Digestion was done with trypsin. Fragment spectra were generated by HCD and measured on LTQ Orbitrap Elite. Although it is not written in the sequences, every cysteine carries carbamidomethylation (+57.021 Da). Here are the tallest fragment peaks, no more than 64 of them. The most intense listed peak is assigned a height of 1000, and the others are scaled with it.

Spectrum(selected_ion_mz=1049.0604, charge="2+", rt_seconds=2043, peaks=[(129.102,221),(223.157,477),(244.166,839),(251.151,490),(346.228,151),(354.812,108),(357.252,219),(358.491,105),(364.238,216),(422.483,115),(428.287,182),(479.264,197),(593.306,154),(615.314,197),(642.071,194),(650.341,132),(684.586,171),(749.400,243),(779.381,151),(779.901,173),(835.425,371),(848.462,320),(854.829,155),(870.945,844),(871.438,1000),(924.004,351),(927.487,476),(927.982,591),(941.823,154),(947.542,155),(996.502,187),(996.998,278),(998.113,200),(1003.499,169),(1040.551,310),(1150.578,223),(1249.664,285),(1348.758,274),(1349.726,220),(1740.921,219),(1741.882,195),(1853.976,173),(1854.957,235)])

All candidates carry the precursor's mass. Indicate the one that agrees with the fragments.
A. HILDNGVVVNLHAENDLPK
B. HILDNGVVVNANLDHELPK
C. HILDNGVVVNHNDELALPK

C
b and y ions with a match: 15 for A, 15 for B and 17 for C.

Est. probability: 0.99
Peak labels: 244.166 = y2 +PK, 357.252 = y3 +L, 428.287 = y4 +A, 1150.578 = y10, 1249.664 = y11 +V, 1348.758 = y12 +V, 924.004 = y17^2+, 251.151 = b2 +HI, 364.238 = b3 +L, 479.264 = b4 +D, 593.306 = b5 +N, 650.341 = b6 +G, 749.400 = b7 +V, 848.462 = b8 +V, 947.542 = b9 +V, 835.425 = b15^2+, 870.945 = b16^2+ +A, 1853.976 = b17 +L, 927.487 = b17^2+, 129.102 = y1-H2O, 346.228 = b3-H2O, 223.157 = a2, 1040.551 = p-NH3^2+, 927.982 = b17^2+ iso1